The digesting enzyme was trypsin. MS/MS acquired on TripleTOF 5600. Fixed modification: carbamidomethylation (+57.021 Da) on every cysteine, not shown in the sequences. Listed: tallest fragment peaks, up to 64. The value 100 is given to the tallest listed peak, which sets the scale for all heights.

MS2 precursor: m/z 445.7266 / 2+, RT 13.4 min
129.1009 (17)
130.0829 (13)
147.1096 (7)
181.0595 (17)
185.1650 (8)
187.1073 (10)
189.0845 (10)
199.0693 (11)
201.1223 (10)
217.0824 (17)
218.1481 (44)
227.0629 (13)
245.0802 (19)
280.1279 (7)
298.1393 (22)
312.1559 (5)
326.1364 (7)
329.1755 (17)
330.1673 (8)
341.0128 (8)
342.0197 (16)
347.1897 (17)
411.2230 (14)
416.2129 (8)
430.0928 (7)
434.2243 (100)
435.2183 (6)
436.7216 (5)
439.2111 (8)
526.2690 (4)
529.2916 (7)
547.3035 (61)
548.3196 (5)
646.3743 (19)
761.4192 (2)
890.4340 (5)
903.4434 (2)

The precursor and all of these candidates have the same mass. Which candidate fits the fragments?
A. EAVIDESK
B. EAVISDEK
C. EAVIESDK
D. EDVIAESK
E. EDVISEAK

Option E, EDVISEAK.

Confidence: high, 99%
Fragment annotation:
* 434.2243 = y4
* 547.3035 = y5
* 218.1481 = y2
* 646.3743 = y6
* 245.0802 = b2
* 129.1009 = y1-H2O
* 217.0824 = a2
* 329.1755 = y3-H2O
* 347.1897 = y3
* 227.0629 = b2-H2O
* 130.0829 = y1-NH3
* 201.1223 = y2-NH3
* 330.1673 = y3-NH3
* 439.2111 = b4-H2O
* 416.2129 = y4-H2O
* 529.2916 = y5-H2O
* 326.1364 = b3-H2O
* 147.1096 = y1
* 436.7216 = precursor-H2O++